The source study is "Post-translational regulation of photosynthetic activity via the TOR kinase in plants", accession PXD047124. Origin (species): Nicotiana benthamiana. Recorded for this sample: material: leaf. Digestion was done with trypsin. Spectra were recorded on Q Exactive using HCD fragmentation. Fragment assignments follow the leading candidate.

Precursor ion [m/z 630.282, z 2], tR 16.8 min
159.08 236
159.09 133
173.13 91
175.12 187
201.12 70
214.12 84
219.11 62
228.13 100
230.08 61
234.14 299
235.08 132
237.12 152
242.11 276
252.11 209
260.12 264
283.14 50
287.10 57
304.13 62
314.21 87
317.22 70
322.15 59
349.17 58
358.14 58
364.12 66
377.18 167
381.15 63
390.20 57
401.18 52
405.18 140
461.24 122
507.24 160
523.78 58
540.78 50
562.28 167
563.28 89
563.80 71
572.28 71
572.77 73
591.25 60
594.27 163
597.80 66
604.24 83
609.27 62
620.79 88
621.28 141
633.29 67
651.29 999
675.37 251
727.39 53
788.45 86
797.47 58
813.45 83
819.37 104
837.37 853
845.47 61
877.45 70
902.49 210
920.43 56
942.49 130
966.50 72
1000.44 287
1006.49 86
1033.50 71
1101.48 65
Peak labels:
234.14: y2
349.17: y3
507.24: y5
594.27: y6
651.29: y7
837.37: y8
1000.44: y9
1101.48: y10
159.08: b2
260.12: b3
609.27: b5
633.29: y7-H2O
242.11: b3-H2O
405.18: b4-H2O
591.25: b5-H2O
159.09: W immonium
Peptide: TGTYWGSGTDSK, 99%
Modified residues: none | Formula: C54H78N14O21 | Theoretical neutral mass: 1258.5466 Da | Bonds covered: 8 of 11 | Observed mass: 1258.549 Da | Residues whose order the peaks leave open: T1-G2, G8-T9, S11-K12